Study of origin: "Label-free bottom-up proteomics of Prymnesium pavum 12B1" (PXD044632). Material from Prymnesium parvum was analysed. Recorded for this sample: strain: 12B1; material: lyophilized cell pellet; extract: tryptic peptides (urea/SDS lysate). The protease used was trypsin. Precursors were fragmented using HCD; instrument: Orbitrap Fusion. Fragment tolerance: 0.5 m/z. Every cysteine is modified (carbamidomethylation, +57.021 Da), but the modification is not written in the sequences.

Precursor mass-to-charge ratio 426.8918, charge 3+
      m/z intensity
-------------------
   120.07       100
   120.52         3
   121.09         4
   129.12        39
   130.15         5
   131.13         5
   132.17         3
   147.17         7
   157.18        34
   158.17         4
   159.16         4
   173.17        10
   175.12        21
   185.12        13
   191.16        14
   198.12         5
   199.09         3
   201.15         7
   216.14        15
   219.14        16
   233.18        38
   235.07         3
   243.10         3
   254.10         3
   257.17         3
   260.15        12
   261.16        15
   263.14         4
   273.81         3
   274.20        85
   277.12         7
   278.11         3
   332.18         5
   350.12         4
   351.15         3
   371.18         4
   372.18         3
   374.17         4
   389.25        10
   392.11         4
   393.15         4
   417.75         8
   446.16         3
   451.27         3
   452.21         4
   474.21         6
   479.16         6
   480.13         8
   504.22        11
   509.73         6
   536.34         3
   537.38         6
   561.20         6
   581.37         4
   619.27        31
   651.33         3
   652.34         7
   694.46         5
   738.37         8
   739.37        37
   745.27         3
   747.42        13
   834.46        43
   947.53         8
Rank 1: LFALSKDDDVR (99%)
Chemical formula: C56H91N15O19
Calculated mass: 1277.6616 Da
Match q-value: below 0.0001
Taxon: Prymnesium parvum
Fragment matches: 120.07 is Imm-F, 157.18 is y1-H2O, 175.12 is y1, 233.18 is a2, 257.17 is y2-NH3, 261.16 is b2, 274.20 is y2, 332.18 is b3, 371.18 is y3-H2O, 374.17 is y6++, 389.25 is y3, 417.75 is y7++, 474.21 is y8++, 504.22 is y4, 509.73 is y9++, 619.27 is y5, 747.42 is y6, 834.46 is y7, 947.53 is y8